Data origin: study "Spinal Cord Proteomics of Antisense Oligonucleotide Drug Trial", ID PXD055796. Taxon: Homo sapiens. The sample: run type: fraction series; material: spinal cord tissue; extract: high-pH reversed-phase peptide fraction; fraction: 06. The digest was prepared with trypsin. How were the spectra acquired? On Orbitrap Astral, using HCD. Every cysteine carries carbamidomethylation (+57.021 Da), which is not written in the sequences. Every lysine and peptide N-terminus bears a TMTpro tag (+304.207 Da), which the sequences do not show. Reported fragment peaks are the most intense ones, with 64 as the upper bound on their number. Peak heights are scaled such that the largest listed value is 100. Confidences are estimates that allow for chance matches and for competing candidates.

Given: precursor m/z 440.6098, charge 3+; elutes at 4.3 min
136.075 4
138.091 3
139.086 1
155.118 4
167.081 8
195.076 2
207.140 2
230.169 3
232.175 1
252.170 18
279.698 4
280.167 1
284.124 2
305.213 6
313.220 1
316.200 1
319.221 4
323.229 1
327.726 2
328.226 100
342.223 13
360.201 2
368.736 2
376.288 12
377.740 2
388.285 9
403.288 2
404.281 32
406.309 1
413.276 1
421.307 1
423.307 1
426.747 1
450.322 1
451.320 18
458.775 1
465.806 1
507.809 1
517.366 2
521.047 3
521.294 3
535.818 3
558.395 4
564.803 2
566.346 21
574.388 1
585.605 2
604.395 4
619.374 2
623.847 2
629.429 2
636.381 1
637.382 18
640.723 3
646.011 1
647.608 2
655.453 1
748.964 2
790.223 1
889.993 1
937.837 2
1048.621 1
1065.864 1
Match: VLS[Dehydrated]PADK, probability 0.75
Measured neutral mass: 1318.808 Da
Ions assigned: 280.167: int. LS[Dehydrated]P, 284.124: int. PAD, 305.213: intact tag, 376.288: a1, 404.281: b1, 451.320: y1, 458.775: y6++, 517.366: b2, 558.395: a3, 566.346: y2, 619.374: y3-H2O, 637.382: y3